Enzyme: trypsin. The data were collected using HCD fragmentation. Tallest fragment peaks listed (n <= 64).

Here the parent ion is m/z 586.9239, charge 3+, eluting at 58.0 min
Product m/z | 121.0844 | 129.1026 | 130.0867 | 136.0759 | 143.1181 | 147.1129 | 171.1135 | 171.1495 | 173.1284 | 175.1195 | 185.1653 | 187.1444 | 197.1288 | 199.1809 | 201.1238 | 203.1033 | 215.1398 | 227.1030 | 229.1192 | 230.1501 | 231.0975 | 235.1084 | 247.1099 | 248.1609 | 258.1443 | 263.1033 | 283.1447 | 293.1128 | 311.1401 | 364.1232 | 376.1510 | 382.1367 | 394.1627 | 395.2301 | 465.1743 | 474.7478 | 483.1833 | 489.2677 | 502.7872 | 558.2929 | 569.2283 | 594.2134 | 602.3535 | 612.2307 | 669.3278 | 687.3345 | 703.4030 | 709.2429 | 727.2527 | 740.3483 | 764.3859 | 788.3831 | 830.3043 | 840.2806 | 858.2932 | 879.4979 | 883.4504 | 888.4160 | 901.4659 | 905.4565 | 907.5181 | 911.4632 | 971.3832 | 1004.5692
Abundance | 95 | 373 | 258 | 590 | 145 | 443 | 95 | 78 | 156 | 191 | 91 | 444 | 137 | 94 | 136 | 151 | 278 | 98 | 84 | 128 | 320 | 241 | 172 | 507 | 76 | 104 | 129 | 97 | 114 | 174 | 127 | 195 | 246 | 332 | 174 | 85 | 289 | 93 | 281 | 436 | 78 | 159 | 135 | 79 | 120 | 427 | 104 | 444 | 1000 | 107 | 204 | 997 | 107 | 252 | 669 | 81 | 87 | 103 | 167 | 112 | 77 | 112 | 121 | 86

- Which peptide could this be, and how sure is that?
  1. EDHTEDMLTEYFTK 99%

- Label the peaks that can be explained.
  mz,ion
129.10,y1-H2O
130.09,y1-NH3
136.08,immonium Y
147.11,y1
187.14,LT-CO internal
197.13,LT-H2O internal
203.10,TE-CO internal
215.14,LT internal
230.15,y2-H2O
231.10,TE internal
248.16,y2
283.14,YF-CO internal
293.11,EY internal
311.14,YF internal
376.15,TEY-H2O internal
382.14,b3
394.16,TEY internal
395.23,y3
465.17,b4-H2O
483.18,b4
558.29,y4
594.21,b5-H2O
612.23,b5
669.33,y5-H2O
687.33,y5
709.24,b6-H2O
727.25,b6
788.38,y6
830.30,a7
840.28,b7-H2O
858.29,b7
883.45,y7-H2O
901.47,y7
971.38,b8

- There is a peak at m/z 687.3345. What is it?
  Identity of m/z 687.3345: y5 - the last 5 residues (EYFTK), charge 1+.

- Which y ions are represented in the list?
  y1, y2, y3, y4, y5, y6 and y7.

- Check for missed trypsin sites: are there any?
  It has none.

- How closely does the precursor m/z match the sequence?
  Using the theoretical m/z of 586.9224, one obtains an error of +2.5 ppm.